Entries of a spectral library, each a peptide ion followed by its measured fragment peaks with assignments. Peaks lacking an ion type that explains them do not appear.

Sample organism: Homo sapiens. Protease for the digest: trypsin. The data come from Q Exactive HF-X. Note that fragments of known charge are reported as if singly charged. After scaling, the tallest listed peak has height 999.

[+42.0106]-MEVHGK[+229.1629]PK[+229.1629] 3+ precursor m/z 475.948
102.055 <243> (imm. E)
104.053 <117> (imm. M)
110.071 <591> (imm. H)
146.064 <220> (a1)
167.093 <22> (HG-CO internal)
174.059 <326> (b1)
195.088 <108> (HG internal)
230.171 <999> (whole tag)
237.135 <48> (VH internal)
237.168 <21> (y2^2)
376.276 <291> (y1)
387.293 <26> (GK[+229.1629]-CO internal)
415.287 <140> (GK[+229.1629] internal)
455.318 <47> (y2-H2O)
473.329 <932> (y2)
552.346 <155> (HGK[+229.1629] internal)
830.588 <132> (y3)
887.609 <834> (y4)
1024.668 <643> (y5)
1123.737 <68> (y6)
1252.780 <23> (y7)
Match probability: 0.99

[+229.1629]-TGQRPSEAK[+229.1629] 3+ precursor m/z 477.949
101.071 <14> (imm. Q)
112.087 <44> (imm. R-NH3)
230.171 <322> (whole tag)
303.224 <10> (a1)
331.219 <57> (b1)
336.704 <82> (b4^2)
376.277 <94> (y1)
388.240 <48> (b2)
428.747 <17> (b6^2)
447.313 <115> (y2)
450.263 <23> (y6-NH3^2)
488.304 <20> (a3)
493.267 <28> (b7^2)
516.299 <72> (b3)
558.347 <19> (y3-H2O)
576.356 <56> (y3)
655.374 <88> (b4-NH3)
663.390 <74> (y4)
760.442 <172> (y5)
839.467 <10> (b6-NH3)
1101.623 <34> (y8)
1431.835 <999> (precursor)
Match probability: 0.99

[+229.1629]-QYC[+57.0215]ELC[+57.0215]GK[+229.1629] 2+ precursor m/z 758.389
102.055 <15> (imm. E)
133.043 <17> (imm. C(cam))
136.076 <22> (imm. Y)
230.171 <999> (whole tag)
330.235 <179> (a1)
358.230 <353> (b1)
376.277 <167> (y1)
403.165 <12> (C[+57.0215]EL internal)
433.298 <195> (y2)
453.145 <25> (YC[+57.0215]E internal)
493.299 <43> (a2)
521.293 <98> (b2)
593.329 <195> (y3)
653.330 <42> (a3)
681.324 <70> (b3)
706.413 <113> (y4)
749.384 <15> (precursor-H2O^2)
782.372 <69> (a4)
810.368 <184> (b4)
817.445 <13> (y5-H2O)
835.457 <62> (y5)
895.457 <32> (a5)
923.450 <86> (b5)
995.488 <95> (y6)
1055.488 <43> (a6)
1083.484 <47> (b6)
1140.503 <17> (b7)
1158.553 <142> (y7)
1515.775 <734> (precursor)
Match probability: 0.99

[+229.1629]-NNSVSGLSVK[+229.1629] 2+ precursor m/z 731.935
230.171 <764> (whole tag)
316.219 <31> (a1)
344.214 <119> (b1)
376.277 <300> (y1)
430.263 <36> (a2)
458.257 <86> (b2)
475.346 <76> (y2)
517.295 <52> (a3)
527.280 <14> (b3-H2O)
545.290 <152> (b3)
562.378 <131> (y3)
616.363 <62> (a4)
626.348 <12> (b4-H2O)
644.358 <98> (b4)
675.462 <28> (y4)
722.930 <28> (precursor-H2O^2)
788.413 <74> (b6)
819.517 <131> (y6)
873.503 <40> (a7)
901.498 <83> (b7)
918.585 <30> (y7)
960.536 <14> (a8)
970.520 <19> (b8-H2O)
988.529 <75> (b8)
1005.617 <25> (y8)
1059.609 <15> (a9)
1069.587 <29> (b9-H2O)
1087.596 <30> (b9)
1119.660 <30> (y9)
1462.866 <999> (precursor)
Match probability: 0.99